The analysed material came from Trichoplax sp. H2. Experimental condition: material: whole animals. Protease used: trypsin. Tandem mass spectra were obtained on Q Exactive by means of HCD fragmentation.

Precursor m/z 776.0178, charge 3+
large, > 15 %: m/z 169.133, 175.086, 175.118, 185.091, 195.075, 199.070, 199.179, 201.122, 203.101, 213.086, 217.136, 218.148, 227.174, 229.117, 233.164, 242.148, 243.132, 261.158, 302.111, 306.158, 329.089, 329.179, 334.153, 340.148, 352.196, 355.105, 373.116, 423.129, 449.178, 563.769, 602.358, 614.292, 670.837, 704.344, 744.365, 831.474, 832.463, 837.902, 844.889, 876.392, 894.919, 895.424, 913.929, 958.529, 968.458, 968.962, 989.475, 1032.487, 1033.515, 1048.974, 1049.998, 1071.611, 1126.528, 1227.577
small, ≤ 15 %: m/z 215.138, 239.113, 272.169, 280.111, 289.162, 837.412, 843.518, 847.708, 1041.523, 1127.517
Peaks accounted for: {"y2 +AK": 218.15, "y6": 704.34, "y8 +GD": 876.39, "y9 +I": 989.48, "y10 +H": 1126.53, "y10++": 563.77, "y11 +T": 1227.58, "y11++": 614.29, "y12++ +I": 670.84, "y13++ +F": 744.37, "y14++ +W": 837.41, "y15++ +D": 894.92, "y16++ +F": 968.46, "y2-NH3": 201.12, "y3-H2O": 329.18, "b2-H2O": 213.09, "b3-H2O": 373.12, "a2": 203.10, "internal ITH": 352.20, "internal C[Carbamidomethyl]FD": 423.13, "internal FDW": 449.18, "y15++ isotope": 895.42, "y16++ isotope": 968.96}
First choice: ETC[Carbamidomethyl]FDWFITHIGDLEDEAK (99%)
Modified residues: carbamidomethylation on C3
Elemental formula: C104H148N24O35S
Error: +2.4 ppm
Explained intensity: 40%
Cleavages seen: 11 of 18
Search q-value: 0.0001
From protein: Ubiquitinyl hydrolase 1 (TRIADDRAFT_27581, B3S0Y5)
Protein positions: 278-296
Precursor neutral mass: 2325.032 Da